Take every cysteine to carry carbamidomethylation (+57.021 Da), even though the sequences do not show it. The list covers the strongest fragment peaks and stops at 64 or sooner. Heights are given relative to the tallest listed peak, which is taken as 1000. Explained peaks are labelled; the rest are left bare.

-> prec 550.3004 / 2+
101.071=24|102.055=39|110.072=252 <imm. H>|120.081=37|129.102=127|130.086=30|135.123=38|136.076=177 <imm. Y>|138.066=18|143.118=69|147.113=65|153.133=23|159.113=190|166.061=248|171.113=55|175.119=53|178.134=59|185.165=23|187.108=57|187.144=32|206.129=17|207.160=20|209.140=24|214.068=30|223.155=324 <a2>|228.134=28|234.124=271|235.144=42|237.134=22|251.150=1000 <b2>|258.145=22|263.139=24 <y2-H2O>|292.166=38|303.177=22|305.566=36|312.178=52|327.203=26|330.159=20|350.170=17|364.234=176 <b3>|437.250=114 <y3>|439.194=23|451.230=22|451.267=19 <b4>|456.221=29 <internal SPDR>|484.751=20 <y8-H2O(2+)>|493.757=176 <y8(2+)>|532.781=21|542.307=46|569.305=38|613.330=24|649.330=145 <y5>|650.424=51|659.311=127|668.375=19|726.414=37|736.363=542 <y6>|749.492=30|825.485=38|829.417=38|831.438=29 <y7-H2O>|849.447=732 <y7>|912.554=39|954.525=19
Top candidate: LHISPDRVY (prob. 99%)
Chemical formula: C50H78N14O14
Calculated mass: 1098.5822 Da
Mass error: +3.7 ppm
Cleavages seen: 5 of 8
From protein: Macrophage migration inhibitory factor (Mif, P34884)
Organism: Mus musculus
Measured neutral mass: 1098.586 Da

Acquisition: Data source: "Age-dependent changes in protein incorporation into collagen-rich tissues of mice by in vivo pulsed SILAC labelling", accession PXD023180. Sample: Mus musculus. Recorded for this sample: treatment: pulsed SILAC heavy lysine diet. Cleavage enzyme: trypsin. The fragmentation method was HCD.